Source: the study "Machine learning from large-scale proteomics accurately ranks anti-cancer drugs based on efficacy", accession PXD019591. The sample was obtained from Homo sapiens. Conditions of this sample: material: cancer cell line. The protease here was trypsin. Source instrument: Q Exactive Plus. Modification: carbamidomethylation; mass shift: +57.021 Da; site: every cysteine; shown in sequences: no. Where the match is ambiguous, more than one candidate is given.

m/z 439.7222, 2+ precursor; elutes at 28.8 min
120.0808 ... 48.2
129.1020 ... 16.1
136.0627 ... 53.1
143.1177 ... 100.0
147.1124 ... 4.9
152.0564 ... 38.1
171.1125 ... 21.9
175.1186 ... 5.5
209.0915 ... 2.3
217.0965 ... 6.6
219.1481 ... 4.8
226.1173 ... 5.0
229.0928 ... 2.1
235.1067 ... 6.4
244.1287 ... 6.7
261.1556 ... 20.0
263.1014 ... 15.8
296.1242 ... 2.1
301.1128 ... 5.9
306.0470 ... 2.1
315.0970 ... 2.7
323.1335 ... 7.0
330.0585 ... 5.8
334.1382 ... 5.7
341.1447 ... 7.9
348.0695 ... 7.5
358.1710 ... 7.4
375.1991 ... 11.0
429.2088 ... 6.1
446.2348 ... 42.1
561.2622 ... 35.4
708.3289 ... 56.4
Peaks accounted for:
y1	147.1124
y2	261.1556
y3	375.1991
y4	446.2348
y5	561.2622
y6	708.3289
b2	171.1125
y1-H2O	129.1020
y2-NH3	244.1287
y3-NH3	358.1710
y4-NH3	429.2088
a2	143.1177
internal NN	229.0928
internal FD-CO	235.1067
internal FD	263.1014
internal DAN	301.1128
internal FDA	334.1382
immonium F	120.0808
Sequence: AVFDANNK
Certainty: 99%
Not ruled out: none
Modifications: none; Chemical formula: C38H59N11O13; Calculated mass: 877.4294 Da; Intensity explained: 73%; Bonds covered: 6 of 7; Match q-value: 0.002; From protein: Active breakpoint cluster region-related protein (ABR, Q12979); Position in protein: 696-703; Protein's organism: Homo sapiens; Neutral mass: 877.430 Da; Residues whose order the peaks leave open: A1-V2